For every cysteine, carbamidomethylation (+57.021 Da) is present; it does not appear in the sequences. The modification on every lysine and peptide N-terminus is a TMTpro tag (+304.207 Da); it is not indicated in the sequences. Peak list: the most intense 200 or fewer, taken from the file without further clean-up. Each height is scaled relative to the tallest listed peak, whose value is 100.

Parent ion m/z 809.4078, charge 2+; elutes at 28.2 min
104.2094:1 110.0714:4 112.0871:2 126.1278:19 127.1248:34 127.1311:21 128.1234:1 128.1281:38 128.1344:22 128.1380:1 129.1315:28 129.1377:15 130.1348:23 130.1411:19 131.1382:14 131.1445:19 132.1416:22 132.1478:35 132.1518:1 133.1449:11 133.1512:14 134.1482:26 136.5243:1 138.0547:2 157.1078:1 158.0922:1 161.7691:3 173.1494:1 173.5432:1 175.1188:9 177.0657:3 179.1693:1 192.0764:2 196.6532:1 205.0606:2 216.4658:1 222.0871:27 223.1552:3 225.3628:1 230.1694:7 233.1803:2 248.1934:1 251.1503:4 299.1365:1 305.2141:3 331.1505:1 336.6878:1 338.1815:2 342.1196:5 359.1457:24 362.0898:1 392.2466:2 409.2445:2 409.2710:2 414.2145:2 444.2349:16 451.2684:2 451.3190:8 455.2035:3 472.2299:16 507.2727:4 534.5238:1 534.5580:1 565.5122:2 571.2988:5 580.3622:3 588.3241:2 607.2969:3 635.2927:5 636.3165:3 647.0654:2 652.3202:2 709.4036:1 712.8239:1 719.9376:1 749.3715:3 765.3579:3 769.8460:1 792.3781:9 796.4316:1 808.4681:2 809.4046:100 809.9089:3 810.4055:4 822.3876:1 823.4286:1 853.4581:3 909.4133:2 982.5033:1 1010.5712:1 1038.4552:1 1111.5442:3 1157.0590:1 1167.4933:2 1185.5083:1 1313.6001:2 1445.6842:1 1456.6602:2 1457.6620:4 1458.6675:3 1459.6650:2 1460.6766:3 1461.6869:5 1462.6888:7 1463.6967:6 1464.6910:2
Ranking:
* SN[+0.9840]EEGSEEK, 0.90
Modifications: deamidation on N2 | Elemental formula: C54[13C]14H110N12[15N]4O28 | Calculated mass: 1616.8027 Da | Mass error: -1.0 ppm | Intensity explained: 68% | Bond coverage: 8 of 8 | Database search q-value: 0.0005 | From protein: 14-3-3 protein sigma (SFN, P31947) | Protein's organism: Homo sapiens
Peak labels: {"451.3190": "y1", "580.3622": "y2", "709.4036": "y3", "796.4316": "y4", "853.4581": "y5", "982.5033": "y6", "1111.5442": "y7", "392.2466": "b1", "507.2727": "b2", "636.3165": "b3", "765.3579": "b4", "822.3876": "b5", "909.4133": "b6", "1038.4552": "b7", "1167.4933": "b8", "809.4046": "p²⁺", "305.2141": "whole tag", "126.1278": "tag reporter", "127.1248": "tag reporter", "127.1311": "tag reporter", "128.1234": "tag reporter", "128.1281": "tag reporter", "128.1344": "tag reporter", "128.1380": "tag reporter", "129.1315": "tag reporter", "129.1377": "tag reporter", "130.1348": "tag reporter", "130.1411": "tag reporter", "131.1382": "tag reporter", "131.1445": "tag reporter", "132.1416": "tag reporter", "132.1478": "tag reporter", "132.1518": "tag reporter", "133.1449": "tag reporter", "133.1512": "tag reporter", "134.1482": "tag reporter", "809.9089": "p²⁺ 13C", "810.4055": "p²⁺ 13C2"}

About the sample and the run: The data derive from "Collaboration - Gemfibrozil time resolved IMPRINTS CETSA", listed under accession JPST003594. The sample is from Homo sapiens. Time-resolved IMPRINTS-CETSA (thermal shift proteomics) study of PC3 prostate cancer cells treated with 1 mM gemfibrozil, to find proteins whose thermal stability changes over time after treatment. DMSO control and four treatment times (30 min, 2 h, 6 h, 12 h) in three biological replicates were TMT16-multiplexed per heating temperature and fractionated before LC-MS. Experimental condition: strain: PC3; fraction: 17. The enzyme used for digestion was trypsin. How were the spectra acquired? On Q Exactive, using HCD.